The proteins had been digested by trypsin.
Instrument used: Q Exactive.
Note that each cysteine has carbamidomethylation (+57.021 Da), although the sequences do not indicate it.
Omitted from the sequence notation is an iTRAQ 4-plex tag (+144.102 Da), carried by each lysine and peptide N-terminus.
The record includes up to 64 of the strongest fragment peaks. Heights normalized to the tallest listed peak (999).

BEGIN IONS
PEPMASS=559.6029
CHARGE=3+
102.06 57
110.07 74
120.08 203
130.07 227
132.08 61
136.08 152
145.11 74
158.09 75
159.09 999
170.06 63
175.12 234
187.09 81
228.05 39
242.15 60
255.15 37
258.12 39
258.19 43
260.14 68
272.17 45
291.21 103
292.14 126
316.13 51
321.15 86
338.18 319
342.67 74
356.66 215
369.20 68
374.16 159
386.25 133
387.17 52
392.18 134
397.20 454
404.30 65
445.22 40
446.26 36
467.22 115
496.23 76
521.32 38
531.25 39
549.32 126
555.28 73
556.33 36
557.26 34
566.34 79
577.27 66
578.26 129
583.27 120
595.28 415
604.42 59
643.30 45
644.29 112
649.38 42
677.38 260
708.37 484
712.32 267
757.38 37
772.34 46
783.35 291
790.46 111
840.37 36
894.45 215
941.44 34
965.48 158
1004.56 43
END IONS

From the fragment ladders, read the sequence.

Since the precursor at m/z 559.6029 has charge 3+, its neutral mass is 1675.787 Da.

Starting from water plus a proton (19.018), the y series reads from the C-terminus:
y1 175.12: +156.10 = R
y2 338.18: +163.06 = Y
y3 467.22: +129.04 = E
y4 595.28: +128.06 = Q
y5 708.37: +113.09 = L/I
y6 894.45: +186.08 = W
y7 965.48: +71.03 = A
End of the y ladder to MH+: 711.31 = a gap that this step does not resolve

b-ion ladder, read starting at the N-terminus, from a single proton (1.007):
b1 260.14: +259.13 = D with the terminal +144.10
b2 397.20: +137.06 = H
b3 583.27: +186.07 = W
b4 712.32: +129.05 = E
b5 783.35: +71.03 = A

The peptide comes out as DHWEAWLQEYR, calculated mass 1675.786 Da. Note that the steps do not separate L from I.

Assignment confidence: 0.99
Assigned peaks: 102.06 -> imm. E | 110.07 -> imm. H | 136.08 -> imm. Y | 145.11 -> intact tag | 158.09 -> y1-NH3 | 159.09 -> imm. W | 175.12 -> y1 | 242.15 -> LQ internal | 258.12 -> AW internal | 260.14 -> b1 | 292.14 -> b3++ | 316.13 -> WE internal | 321.15 -> y2-NH3 | 338.18 -> y2 | 356.66 -> b4++ | 369.20 -> a2 | 387.17 -> WEA internal | 392.18 -> b5++ | 397.20 -> b2 | 467.22 -> y3 | 555.28 -> a3 | 577.27 -> y4-H2O | 578.26 -> y4-NH3 | 583.27 -> b3 | 595.28 -> y4 | 708.37 -> y5 | 712.32 -> b4 | 783.35 -> b5 | 894.45 -> y6 | 965.48 -> y7